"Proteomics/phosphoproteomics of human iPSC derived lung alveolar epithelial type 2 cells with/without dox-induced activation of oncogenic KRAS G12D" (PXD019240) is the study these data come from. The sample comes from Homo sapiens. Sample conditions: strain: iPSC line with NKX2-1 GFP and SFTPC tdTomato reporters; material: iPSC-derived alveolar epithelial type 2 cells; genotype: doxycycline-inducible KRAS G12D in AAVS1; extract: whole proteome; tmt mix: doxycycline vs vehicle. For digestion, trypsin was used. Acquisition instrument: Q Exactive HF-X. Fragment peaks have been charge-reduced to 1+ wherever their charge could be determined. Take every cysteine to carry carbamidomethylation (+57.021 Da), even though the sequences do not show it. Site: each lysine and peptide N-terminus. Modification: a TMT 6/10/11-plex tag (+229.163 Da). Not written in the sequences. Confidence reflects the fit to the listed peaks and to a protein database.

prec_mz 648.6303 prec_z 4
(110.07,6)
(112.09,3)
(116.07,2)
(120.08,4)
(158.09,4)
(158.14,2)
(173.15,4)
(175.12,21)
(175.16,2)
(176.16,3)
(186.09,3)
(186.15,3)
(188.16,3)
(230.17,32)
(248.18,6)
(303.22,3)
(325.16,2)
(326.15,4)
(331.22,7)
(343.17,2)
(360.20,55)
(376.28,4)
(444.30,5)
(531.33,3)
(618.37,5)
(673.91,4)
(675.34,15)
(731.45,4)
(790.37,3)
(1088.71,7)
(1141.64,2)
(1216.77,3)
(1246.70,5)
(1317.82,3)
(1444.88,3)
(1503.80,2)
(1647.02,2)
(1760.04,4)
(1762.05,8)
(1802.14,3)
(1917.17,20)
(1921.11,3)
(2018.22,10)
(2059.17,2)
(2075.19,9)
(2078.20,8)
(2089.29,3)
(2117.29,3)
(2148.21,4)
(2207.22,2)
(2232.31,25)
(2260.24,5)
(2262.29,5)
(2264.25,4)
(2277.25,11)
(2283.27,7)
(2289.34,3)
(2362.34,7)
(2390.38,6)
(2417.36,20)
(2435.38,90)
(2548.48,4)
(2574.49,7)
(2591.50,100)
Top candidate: TISSLKQEVKDTVDGQR [firm, 99%]
Calculated mass: 2590.4899 Da
Cleavages seen: 16 of 16
Protein: GRIP1-associated protein 1 (GRIPAP1, Q4V328)
Position in protein: 585-601
Species: Homo sapiens
Ions assigned: 2591.50 (parent) | 360.20 (y3) | 230.17 (cleaved tag) | 2232.31 (b14) | 175.12 (y1) | 1917.17 (b11) | 675.34 (y6) | 2018.22 (b12) | 331.22 (b1) | 1088.71 (b6) | 444.30 (b2) | 1246.70 (y9) | 618.37 (b4) | 158.09 (y1-NH3) | 2148.21 (y15) | 731.45 (b5) | 303.22 (a1) | 112.09 (imm(R-NH3)) | 790.37 (y7) | 2089.29 (a13) | 2117.29 (b13) | 2289.34 (b15) | 1216.77 (b7) | 531.33 (b3) | 1802.14 (b10) | 1444.88 (b9) | 1503.80 (y11) | 343.17 (y3-NH3)